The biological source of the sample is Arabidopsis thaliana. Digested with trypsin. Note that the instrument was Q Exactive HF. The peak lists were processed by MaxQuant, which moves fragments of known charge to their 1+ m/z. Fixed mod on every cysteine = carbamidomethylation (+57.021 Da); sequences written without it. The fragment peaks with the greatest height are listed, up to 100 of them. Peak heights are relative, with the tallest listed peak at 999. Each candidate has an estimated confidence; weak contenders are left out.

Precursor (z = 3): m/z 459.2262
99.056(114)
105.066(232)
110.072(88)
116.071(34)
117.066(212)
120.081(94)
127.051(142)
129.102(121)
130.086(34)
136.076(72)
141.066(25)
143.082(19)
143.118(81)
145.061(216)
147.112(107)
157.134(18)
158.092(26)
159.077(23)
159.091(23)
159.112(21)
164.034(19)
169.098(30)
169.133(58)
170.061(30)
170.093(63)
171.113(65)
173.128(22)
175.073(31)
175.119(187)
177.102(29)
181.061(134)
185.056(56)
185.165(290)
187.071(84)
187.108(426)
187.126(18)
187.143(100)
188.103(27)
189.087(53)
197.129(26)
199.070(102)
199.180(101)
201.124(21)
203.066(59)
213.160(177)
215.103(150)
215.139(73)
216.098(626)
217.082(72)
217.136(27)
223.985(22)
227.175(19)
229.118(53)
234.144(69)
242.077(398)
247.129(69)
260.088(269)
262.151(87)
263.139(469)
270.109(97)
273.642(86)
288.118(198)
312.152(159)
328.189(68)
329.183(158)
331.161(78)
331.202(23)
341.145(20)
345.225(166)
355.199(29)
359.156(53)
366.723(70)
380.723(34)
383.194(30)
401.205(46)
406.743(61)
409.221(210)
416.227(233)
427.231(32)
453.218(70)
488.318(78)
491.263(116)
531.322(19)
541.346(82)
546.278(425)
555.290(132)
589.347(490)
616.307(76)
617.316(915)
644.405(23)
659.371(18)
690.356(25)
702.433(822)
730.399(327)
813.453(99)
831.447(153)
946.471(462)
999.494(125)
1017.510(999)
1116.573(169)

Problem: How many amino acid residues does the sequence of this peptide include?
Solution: Length: 13 residues.

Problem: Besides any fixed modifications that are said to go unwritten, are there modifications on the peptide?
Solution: The answer is no.

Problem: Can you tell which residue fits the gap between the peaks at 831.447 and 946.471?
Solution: The gap is 115.024, which matches aspartate (D), residue mass 115.027.

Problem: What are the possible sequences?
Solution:
#1 GSDVADTIAHFSR	0.99

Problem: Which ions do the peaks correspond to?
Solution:
* 1017.510 = y9
* 617.316 = y5
* 946.471 = y8
* 187.108 = internal-DV-CO
* 546.278 = y4
* 242.077 = b3-H2O
* 730.399 = y6
* 260.088 = b3
* 416.227 = y7++
* 145.061 = b2
* 117.066 = a2
* 409.221 = y3
* 288.118 = internal-ADT
* 175.119 = y1
* 1116.573 = y10
* 831.447 = y7
* 215.103 = internal-DV
* 127.051 = b2-H2O
* 999.494 = y9-H2O
* 199.070 = internal-DT-H2O
* 187.143 = internal-TI-CO
* 270.109 = internal-ADT-H2O
* 120.081 = immonium F
* 110.072 = immonium H
* 262.151 = y2
* 273.642 = y4++
* 187.071 = internal-AD
* 143.118 = internal-VA-CO
* 331.161 = a4
* 616.307 = y11++
* 215.139 = internal-TI
* 217.082 = internal-DT
* 453.218 = prec-H2O+++
* 171.113 = internal-VA
* 203.066 = internal-SD
* 185.056 = internal-SD-H2O
* 189.087 = internal-DT-CO
* 359.156 = b4
* 401.205 = internal-ADTI
* 175.073 = internal-SD-CO
* 197.129 = internal-TI-H2O
* 158.092 = y1-NH3
* 159.077 = internal-AD-CO
* 341.145 = b4-H2O